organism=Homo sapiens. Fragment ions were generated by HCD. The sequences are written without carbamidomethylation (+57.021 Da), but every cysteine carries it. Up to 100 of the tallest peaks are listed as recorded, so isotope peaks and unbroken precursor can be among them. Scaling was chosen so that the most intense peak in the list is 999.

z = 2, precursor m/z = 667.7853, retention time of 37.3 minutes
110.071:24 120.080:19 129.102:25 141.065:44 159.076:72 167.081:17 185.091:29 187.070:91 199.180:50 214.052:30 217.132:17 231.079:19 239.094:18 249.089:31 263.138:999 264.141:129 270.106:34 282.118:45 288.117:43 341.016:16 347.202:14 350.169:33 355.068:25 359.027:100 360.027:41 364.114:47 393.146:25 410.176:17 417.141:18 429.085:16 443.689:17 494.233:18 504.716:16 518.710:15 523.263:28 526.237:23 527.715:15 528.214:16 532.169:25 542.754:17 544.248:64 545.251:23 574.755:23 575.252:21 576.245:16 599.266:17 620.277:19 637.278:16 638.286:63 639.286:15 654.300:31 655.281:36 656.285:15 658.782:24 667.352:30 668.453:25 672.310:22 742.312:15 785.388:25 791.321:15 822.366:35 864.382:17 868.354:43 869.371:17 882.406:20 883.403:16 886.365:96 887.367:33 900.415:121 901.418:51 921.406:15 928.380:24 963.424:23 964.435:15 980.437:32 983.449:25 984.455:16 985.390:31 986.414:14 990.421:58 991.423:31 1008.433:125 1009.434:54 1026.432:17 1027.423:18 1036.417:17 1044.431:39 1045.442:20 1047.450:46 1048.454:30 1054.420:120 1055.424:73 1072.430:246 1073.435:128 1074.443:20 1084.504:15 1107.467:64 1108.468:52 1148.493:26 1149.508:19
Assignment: GETM[Oxidation]DLQHGSPF
Probability: 99%
Elemental formula: C56H83N15O21S
Theoretical neutral mass: 1333.5609 Da
Error: -3.6 ppm
Share of listed intensity explained: 73%
Bonds covered: 9 of 11
Annotation: H immonium (110.07); F immonium (120.08); a2 (159.08); SP-H2O internal (167.08); SP internal (185.09); b2 (187.07); TM[Oxidation]-H2O internal (231.08); TM[Oxidation] internal (249.09); y2 (263.14); y2 13C (264.14); b3-H2O (270.11); HGS internal (282.12); b3 (288.12); y3 (350.17); TM[Oxidation]D internal (364.11); QHGS internal (410.18); b4-H2O (417.14); DLQH internal (494.23); y5-H2O (526.24); b10-H2O 2+ (527.72); b10-H2O 2+ 13C (528.21); b5-H2O (532.17); y10-CH4SO 2+ (542.75); y5 (544.25); y5 13C (545.25); y10 2+ (574.76); y10 2+ 13C (575.25); b11-H2O 2+ (576.25); b6-CH4SO (599.27); y6-H2O (654.30); y6-NH3 (655.28); y6-NH3 13C (656.29); prec-H2O 2+ (658.78); y6 (672.31); y7 (785.39); b7 (791.32); b8-CH4SO (864.38); y8-H2O (882.41); y8-H2O 13C (883.40); y8 (900.42); y8 13C (901.42); b9-CH4SO (921.41); b8 (928.38); y9-CH4SO (983.45); y9-CH4SO 13C (984.46); b9 (985.39); b10-CH4SO (1008.43); b10-CH4SO 13C (1009.43); a10 (1044.43); a10 13C (1045.44); y9 (1047.45); y9 13C (1048.45); b10-H2O (1054.42); b10-H2O 13C (1055.42); b10 (1072.43); b10 13C (1073.44); b10 13C2 (1074.44); y10-CH4SO (1084.50); y10 (1148.49)